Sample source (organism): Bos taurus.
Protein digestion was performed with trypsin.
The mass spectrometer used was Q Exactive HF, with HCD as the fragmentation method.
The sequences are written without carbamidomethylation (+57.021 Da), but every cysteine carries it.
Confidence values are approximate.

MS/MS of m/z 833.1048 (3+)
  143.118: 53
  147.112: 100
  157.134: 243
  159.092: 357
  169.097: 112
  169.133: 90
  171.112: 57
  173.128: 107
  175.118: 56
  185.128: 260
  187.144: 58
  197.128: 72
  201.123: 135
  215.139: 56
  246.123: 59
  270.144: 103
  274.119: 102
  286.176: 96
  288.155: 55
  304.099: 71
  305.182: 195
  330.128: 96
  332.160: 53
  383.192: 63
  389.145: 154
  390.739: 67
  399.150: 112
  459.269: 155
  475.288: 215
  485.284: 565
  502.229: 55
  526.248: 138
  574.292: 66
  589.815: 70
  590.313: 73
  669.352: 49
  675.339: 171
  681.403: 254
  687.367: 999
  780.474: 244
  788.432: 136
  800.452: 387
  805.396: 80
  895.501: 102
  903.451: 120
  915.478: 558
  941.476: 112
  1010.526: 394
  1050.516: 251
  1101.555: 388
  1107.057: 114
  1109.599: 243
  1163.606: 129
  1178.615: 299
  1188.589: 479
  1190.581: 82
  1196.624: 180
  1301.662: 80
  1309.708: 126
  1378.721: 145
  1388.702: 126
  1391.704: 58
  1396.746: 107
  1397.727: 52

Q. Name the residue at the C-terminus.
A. Lysine (K).

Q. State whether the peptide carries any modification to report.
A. None.

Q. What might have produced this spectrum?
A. RSLQPVVDDVSLSWDLPDGLSAK
ID confidence: 99%

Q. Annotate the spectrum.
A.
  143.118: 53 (internal GL-CO)
  147.112: 100 (y1)
  157.134: 243 (unassigned)
  159.092: 357 (imm. W)
  169.097: 112 (unassigned)
  169.133: 90 (internal PV-CO)
  171.112: 57 (internal GL)
  173.128: 107 (unassigned)
  175.118: 56 (unassigned)
  185.128: 260 (unassigned)
  187.144: 58 (unassigned)
  197.128: 72 (internal PV)
  201.123: 135 (y2-NH3)
  215.139: 56 (unassigned)
  246.123: 59 (internal SW-CO)
  270.144: 103 (unassigned)
  274.119: 102 (internal SW)
  286.176: 96 (unassigned)
  288.155: 55 (y3-NH3)
  304.099: 71 (unassigned)
  305.182: 195 (y3)
  330.128: 96 (internal VDD)
  332.160: 53 (unassigned)
  383.192: 63 (internal LPDG)
  389.145: 154 (internal SWD)
  390.739: 67 (b7++)
  399.150: 112 (unassigned)
  459.269: 155 (unassigned)
  475.288: 215 (y5)
  485.284: 565 (b4)
  502.229: 55 (internal LSWD)
  526.248: 138 (internal PVVDD)
  574.292: 66 (unassigned)
  589.815: 70 (b11-H2O++)
  590.313: 73 (y6)
  669.352: 49 (y7-H2O)
  675.339: 171 (unassigned)
  681.403: 254 (b6)
  687.367: 999 (y7)
  780.474: 244 (b7)
  788.432: 136 (unassigned)
  800.452: 387 (y8)
  805.396: 80 (unassigned)
  895.501: 102 (b8)
  903.451: 120 (unassigned)
  915.478: 558 (y9)
  941.476: 112 (unassigned)
  1010.526: 394 (b9)
  1050.516: 251 (unassigned)
  1101.555: 388 (y10)
  1107.057: 114 (unassigned)
  1109.599: 243 (b10)
  1163.606: 129 (unassigned)
  1178.615: 299 (b11-H2O)
  1188.589: 479 (y11)
  1190.581: 82 (unassigned)
  1196.624: 180 (b11)
  1301.662: 80 (y12)
  1309.708: 126 (b12)
  1378.721: 145 (b13-H2O)
  1388.702: 126 (y13)
  1391.704: 58 (unassigned)
  1396.746: 107 (b13)
  1397.727: 52 (unassigned)

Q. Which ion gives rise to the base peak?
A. m/z 687.367 is assigned as y7, that is, the last 7 residues (PDGLSAK), charge 1+.

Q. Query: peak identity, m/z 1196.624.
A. The peak at m/z 1196.624 belongs to b11, i.e. the first 11 residues (RSLQPVVDDVS), charge 1+.

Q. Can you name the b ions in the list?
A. b4, b6, b7, b8, b9, b10, b11, b12 and b13.